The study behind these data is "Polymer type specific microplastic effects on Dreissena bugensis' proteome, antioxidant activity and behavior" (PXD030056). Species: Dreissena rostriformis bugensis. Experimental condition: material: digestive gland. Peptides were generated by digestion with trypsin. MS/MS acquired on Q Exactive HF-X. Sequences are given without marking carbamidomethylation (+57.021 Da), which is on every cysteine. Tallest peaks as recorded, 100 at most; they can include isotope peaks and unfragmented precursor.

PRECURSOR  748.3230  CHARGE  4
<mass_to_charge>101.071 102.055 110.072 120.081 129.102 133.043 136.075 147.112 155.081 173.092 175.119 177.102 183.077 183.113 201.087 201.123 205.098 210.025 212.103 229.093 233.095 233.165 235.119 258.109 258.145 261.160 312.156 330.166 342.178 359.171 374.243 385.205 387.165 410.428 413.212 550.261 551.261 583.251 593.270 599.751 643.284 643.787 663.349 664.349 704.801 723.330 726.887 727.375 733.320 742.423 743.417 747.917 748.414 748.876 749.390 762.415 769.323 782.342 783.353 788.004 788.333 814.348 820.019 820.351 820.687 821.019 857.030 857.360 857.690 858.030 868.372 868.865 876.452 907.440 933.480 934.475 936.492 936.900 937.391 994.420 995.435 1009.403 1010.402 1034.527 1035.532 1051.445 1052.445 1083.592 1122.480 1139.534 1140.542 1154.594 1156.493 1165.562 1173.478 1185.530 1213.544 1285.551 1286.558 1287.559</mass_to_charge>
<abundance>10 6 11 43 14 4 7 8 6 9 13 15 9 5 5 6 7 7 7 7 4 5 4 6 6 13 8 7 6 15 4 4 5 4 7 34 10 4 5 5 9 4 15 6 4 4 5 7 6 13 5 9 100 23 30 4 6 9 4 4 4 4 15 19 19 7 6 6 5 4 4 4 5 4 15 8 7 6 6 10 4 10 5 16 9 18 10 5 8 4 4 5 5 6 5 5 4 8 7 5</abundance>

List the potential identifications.
EAGFQPGGCTLHSMMTPHGPDAQCFEK
Est. probability: 99%

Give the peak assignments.
101.07 -> Imm-Q, 102.06 -> a1, 110.07 -> Imm-H, 120.08 -> Imm-F, 129.10 -> y1-H2O, 133.04 -> Imm-C(cam), 147.11 -> y1, 173.09 -> a2, 183.08 -> b2-H2O, 201.09 -> b2, 212.10 -> internal PGG, 258.11 -> b3, 258.15 -> y2-H2O, 387.17 -> b4-H2O, 583.25 -> y4, 643.28 -> y11(2+), 643.79 -> y11(2+) isotope, 782.34 -> y6, 783.35 -> y6 isotope, 820.02 -> y22(3+), 820.35 -> y22(3+) isotope, 820.69 -> y22(3+) 2nd isotope, 821.02 -> y22(3+) 3rd isotope, 868.37 -> y15(2+), 936.90 -> y16(2+), 994.42 -> y8, 1051.45 -> y9, 1052.45 -> y9 isotope, 1285.55 -> y11, 1286.56 -> y11 isotope, 1287.56 -> y11 2nd isotope

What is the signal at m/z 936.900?
At m/z 936.900 the ion is y16(2+), which denotes the last 16 residues (HSMMTPHGPDAQCFEK), charge 2+.